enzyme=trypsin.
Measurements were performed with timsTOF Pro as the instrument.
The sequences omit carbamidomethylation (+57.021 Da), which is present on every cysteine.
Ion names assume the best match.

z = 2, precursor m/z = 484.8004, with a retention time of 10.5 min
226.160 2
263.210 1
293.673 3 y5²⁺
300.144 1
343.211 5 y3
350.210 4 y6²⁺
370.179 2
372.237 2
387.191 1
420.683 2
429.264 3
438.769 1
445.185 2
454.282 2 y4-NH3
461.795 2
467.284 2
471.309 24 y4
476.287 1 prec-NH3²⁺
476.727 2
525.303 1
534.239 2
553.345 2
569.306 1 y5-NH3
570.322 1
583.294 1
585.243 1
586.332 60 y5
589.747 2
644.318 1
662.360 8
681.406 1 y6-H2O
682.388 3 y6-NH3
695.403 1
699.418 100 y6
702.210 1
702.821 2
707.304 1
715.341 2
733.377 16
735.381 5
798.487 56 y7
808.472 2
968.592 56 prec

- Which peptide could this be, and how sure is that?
  1) GLVLDKPAR	99%